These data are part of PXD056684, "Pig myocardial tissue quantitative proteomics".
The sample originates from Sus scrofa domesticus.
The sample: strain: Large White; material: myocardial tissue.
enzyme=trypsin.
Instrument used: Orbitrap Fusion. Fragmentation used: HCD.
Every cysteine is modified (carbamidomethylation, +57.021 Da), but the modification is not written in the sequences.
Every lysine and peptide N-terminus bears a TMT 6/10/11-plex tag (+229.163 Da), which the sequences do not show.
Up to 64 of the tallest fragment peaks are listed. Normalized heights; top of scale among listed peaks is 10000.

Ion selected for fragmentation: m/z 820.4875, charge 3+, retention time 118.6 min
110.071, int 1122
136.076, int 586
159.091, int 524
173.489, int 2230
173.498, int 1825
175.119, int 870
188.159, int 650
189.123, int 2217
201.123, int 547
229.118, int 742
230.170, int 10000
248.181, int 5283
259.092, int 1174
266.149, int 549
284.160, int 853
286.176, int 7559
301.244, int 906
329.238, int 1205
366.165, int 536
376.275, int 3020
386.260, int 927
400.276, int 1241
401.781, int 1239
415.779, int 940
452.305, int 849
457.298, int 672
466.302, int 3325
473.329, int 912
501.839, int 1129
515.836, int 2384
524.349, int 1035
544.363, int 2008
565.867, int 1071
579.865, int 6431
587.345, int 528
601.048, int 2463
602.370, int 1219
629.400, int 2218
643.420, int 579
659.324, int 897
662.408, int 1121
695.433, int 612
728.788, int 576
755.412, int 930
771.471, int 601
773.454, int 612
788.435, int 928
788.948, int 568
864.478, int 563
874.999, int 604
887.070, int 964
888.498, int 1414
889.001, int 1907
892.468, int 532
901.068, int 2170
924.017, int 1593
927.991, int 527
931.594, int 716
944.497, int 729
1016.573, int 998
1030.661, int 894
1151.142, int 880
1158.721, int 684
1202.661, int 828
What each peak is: 659.32 -> y6, 1016.57 -> y7, 1202.66 -> y8, 415.78 -> b4 2+, 931.59 -> b5, 466.30 -> b5 2+, 1030.66 -> b6, 515.84 -> b6 2+, 1158.72 -> b7, 579.87 -> b7 2+, 629.40 -> b8 2+, 901.07 -> b10 2+, 259.09 -> y2-H2O, 457.30 -> b5-H2O 2+, 266.15 -> PSV-H2O internal, 284.16 -> PSV internal, 286.18 -> SVV internal, 771.47 -> QVWK internal, 159.09 -> immonium W, 230.17 -> whole tag
Peptide: KSGVTVQVWKPSVVEE
Estimated confidence: good, 90%
Modifications: only the fixed ones
Chemical formula: C104[13C]12H190N23[15N]3O31
Theoretical neutral mass: 2458.4404 Da
Precursor error: +0.1 ppm
Bond coverage: 7 of 15
Protein: Synaptopodin-2 (SYNPO2, A0A8D1KID7)